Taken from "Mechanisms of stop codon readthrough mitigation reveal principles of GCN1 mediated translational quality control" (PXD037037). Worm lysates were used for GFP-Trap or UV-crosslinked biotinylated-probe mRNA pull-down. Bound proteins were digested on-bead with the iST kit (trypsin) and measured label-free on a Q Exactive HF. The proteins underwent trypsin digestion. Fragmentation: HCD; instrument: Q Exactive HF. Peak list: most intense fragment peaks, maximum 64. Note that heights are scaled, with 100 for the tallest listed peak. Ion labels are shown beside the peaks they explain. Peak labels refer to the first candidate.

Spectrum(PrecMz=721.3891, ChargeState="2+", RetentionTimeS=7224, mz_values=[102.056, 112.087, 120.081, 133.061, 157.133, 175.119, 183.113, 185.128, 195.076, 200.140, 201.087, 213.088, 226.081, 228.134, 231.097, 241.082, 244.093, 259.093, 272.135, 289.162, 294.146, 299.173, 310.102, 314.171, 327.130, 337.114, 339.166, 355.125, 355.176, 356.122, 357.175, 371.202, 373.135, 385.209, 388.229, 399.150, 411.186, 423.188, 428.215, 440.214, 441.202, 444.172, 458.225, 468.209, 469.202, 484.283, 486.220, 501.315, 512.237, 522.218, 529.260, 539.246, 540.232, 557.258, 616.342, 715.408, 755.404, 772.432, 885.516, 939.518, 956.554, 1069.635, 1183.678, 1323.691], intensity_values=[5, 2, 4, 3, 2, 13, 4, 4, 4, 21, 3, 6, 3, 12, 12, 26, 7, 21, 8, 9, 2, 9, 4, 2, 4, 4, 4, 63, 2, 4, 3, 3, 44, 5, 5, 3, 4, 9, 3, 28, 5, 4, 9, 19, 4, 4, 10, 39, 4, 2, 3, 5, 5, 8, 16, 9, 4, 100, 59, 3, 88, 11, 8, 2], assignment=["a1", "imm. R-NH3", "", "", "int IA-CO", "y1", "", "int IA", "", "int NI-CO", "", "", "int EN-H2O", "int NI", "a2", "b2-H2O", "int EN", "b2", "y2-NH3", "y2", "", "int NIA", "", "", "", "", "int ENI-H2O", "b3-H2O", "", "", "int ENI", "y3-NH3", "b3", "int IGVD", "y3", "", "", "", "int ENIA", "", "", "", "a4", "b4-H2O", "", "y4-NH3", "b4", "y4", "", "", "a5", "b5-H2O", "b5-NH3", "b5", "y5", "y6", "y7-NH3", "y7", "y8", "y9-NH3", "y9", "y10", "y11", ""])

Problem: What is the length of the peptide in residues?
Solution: The peptide is 13 residues long.

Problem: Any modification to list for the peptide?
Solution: No, none.

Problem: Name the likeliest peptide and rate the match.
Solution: EENIAIGVDLVNR (confidence 0.99)

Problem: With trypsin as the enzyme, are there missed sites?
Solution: Zero missed sites.

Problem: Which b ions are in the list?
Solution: b2, b3, b4 and b5.

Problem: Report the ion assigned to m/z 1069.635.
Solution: The peak at m/z 1069.635 is the ion y10, which here means the last 10 residues (IAIGVDLVNR), charge 1+.